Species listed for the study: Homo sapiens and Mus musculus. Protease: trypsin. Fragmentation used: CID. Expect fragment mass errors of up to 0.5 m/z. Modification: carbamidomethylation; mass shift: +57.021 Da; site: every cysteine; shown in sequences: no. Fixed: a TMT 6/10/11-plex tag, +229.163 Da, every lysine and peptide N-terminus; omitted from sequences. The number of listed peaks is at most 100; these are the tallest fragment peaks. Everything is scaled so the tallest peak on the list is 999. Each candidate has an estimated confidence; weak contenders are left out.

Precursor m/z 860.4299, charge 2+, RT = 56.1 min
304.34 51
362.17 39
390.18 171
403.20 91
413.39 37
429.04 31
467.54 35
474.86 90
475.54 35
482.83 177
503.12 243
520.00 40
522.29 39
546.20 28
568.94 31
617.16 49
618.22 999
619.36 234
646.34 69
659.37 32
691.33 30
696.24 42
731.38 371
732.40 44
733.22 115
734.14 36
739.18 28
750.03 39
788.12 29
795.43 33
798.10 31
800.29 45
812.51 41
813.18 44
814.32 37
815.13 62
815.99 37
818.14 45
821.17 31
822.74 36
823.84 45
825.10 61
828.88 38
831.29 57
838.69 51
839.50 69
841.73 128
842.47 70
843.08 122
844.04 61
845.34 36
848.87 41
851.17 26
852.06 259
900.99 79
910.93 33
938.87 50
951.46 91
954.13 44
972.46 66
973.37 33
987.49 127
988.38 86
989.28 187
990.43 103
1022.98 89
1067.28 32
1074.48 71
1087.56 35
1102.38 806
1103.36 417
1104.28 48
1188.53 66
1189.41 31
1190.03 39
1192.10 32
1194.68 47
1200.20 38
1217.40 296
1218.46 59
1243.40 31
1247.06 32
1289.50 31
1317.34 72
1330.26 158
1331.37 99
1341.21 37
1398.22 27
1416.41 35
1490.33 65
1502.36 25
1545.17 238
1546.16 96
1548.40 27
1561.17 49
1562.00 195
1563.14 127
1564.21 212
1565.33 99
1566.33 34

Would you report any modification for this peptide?
No modification to report.

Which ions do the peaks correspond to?
362.17 a(1); 390.18 b(1); 403.20 y(3); 503.12 b(2); 618.22 b(3); 619.36 b(3) isotope; 646.34 y(5); 731.38 b(4); 732.40 b(4) isotope; 733.22 y(6); 734.14 y(6) isotope; 831.29 a(5); 987.49 b(6); 988.38 b(6) isotope; 989.28 y(8); 990.43 y(8) isotope; 1074.48 b(7); 1102.38 y(9); 1103.36 y(9) isotope; 1188.53 b(8); 1189.41 b(8) isotope; 1217.40 y(10); 1218.46 y(10) isotope; 1330.26 y(11); 1331.37 y(11) isotope

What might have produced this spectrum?
1. CIDIQQSNEVER: 99%

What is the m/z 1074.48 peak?
mz=1074.48; ion=b(7); description=the first 7 residues (CIDIQQS), charge 1+

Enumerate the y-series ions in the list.
y3, y5, y6, y8, y9, y10 and y11.

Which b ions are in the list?
b1, b2, b3, b4, b6, b7 and b8.

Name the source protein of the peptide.
Rapamycin-insensitive companion of mTOR (RICTOR, Q6R327, Homo sapiens), residues 132 to 143 (shared; other genes: 1).